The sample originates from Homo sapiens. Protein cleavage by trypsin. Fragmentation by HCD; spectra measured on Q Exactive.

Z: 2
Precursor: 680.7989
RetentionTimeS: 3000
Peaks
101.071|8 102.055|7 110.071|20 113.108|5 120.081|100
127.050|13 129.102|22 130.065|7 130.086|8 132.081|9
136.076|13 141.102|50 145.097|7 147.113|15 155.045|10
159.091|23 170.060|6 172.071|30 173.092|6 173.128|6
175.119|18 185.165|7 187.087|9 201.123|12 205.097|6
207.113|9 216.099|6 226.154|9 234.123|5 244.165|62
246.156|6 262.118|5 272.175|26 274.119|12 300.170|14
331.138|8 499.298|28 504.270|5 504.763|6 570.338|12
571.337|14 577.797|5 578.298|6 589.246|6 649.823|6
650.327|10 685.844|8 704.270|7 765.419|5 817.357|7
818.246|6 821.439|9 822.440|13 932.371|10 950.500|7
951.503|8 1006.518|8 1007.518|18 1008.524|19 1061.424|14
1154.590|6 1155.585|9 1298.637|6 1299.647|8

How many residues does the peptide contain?
Its length is 11 residues.

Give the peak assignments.
147.113 [y1 +K] | 244.165 [y2 +P] | 589.246 [y5 +DDD] | 704.270 [y6 +D] | 817.357 [y7 +L] | 1061.424 [y9 +ED] | 300.170 [b2 +IW] | 129.102 [y1-H2O] | 130.086 [y1-NH3] | 226.154 [y2-H2O] | 272.175 [a2] | 102.055 [imm. E] | 159.091 [imm. W]

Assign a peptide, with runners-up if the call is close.
IWEDLDDDDPK [high]

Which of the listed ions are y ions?
y1, y2, y5, y6, y7 and y9.

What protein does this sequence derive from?
WD repeat and HMG-box DNA-binding protein 1 (WDHD1, O75717), residues 39 to 49.

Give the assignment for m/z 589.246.
m/z 589.246 = y5; the last 5 residues (DDDPK), charge 1+.